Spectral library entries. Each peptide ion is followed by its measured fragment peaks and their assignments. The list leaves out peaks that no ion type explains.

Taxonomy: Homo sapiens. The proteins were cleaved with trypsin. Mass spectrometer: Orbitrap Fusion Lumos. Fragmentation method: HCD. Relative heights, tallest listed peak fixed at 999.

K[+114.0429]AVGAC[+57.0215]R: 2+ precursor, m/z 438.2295
463.21	999	y4
562.28	872	y5
633.32	709	y6
Probability correct: 0.99

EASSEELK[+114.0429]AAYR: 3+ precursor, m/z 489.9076
136.08	69	imm. Y
173.09	158	a2
175.12	166	y1
183.08	81	b2-H2O
199.07	82	internal-SE-H2O
217.08	79	internal-SE
259.09	116	internal-EE
270.11	49	b3-H2O
314.18	39	internal-K[+114.0429]A
321.16	69	y2-NH3
338.18	185	y2
346.12	100	internal-SEE
356.23	38	internal-LK[+114.0429]
361.70	277	y5 2+
409.22	388	y3
418.24	93	y6 2+
433.15	67	internal-SSEE
480.26	999	y4
485.27	44	internal-ELK[+114.0429]
486.18	95	b5-H2O
615.22	138	b6-H2O
634.31	42	y10 2+
722.39	255	y5
835.48	127	y6
964.52	103	y7
Probability correct: 0.99

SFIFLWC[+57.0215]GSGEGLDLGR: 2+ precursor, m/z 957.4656
207.11	208	a2
235.11	315	b2
261.16	190	internal-FI
345.22	150	y3
348.19	319	b3
630.36	153	y6
960.48	708	y10
1120.51	781	y11
1306.59	999	y12
1419.68	468	y13
Probability correct: 0.99